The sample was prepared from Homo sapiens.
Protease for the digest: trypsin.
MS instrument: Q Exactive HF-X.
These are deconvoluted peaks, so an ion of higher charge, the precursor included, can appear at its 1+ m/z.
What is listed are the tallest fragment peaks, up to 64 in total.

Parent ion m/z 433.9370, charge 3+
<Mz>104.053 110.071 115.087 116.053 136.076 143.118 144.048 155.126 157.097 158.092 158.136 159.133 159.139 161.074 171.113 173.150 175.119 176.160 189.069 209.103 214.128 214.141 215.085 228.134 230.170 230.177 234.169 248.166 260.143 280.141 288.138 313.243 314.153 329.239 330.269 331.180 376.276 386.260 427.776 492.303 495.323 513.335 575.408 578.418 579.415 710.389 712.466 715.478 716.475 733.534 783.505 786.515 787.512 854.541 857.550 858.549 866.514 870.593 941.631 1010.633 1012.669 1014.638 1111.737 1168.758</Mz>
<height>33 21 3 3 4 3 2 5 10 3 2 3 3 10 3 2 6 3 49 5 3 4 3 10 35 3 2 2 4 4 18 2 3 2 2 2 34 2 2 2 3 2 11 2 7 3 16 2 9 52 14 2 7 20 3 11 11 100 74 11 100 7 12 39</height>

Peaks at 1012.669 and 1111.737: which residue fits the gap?
The interval measures 99.068 and matches valine (V), residue mass 99.068.

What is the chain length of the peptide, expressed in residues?
8 amino acid residues.

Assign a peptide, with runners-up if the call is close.
MGVAAHK[TMT6plex]K[TMT6plex], high

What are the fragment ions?
870.593: y3+ | 1012.669: y5+ | 941.631: y4+ | 733.534: y2+ | 189.069: b2+ | 1168.758: y7+ | 230.170: intact tag | 376.276: y1+ | 104.053: immonium M | 110.071: immonium H | 288.138: b3+ | 1111.737: y6+ | 228.134: internal-GVA | 161.074: a2+ | 157.097: internal-GV | 209.103: internal-AH | 260.143: a3+ | 280.141: internal-AAH | 171.113: internal-VA | 495.323: internal-HK[TMT6plex] | 143.118: internal-VA-CO

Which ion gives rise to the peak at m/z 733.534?
The peak at m/z 733.534 belongs to y2+, i.e. the last 2 residues (KK), charge 1+.

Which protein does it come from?
Protein S100-A8 (S100A8, P05109), residues 78 to 85.

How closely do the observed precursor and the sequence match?
The expected m/z is 433.9372, making the error -0.5 ppm.

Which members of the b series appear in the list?
b2 and b3.